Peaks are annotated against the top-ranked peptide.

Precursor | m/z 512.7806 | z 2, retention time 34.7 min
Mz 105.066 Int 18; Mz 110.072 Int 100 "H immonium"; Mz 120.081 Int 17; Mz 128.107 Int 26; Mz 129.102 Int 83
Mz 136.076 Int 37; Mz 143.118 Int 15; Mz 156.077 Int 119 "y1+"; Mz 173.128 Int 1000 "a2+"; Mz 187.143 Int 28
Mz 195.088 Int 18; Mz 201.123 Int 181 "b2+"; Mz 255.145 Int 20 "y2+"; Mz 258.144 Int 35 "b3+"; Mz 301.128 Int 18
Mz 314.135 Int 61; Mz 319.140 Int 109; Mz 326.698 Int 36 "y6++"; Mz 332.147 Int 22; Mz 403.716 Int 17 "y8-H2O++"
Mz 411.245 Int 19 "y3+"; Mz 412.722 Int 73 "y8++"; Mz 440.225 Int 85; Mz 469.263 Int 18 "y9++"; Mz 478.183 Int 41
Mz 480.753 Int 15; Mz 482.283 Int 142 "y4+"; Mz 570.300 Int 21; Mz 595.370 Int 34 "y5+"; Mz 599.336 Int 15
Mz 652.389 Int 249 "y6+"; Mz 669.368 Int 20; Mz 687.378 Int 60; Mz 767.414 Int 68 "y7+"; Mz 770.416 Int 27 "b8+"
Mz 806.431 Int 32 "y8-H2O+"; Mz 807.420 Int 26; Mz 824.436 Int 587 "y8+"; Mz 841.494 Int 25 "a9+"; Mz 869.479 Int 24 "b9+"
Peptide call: SIGDGIARVH - firm, 99%
Formula: C43H73N15O14 | Precursor error: +0.5 ppm | Intensity explained: 79% | Bond coverage: 9 of 9 | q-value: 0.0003 | Protein: ATP synthase F(1) complex subunit alpha, mitochondrial (ATP5F1A, P25705) | Residues: 76-85 | Cleavage: one end was not made by the enzyme | Order not shown by the fragments: none

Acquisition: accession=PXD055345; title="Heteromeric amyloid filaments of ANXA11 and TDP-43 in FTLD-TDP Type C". Sample: Homo sapiens. Sample conditions: material: prefrontal cortex, sarkosyl-insoluble filament extract; clinical group: FTLD-TDP type C; extract: sarkosyl-insoluble, chymotrypsin digest; fraction: 3. The proteins had been digested by chymotrypsin. Run on Q Exactive Plus, fragmented with HCD.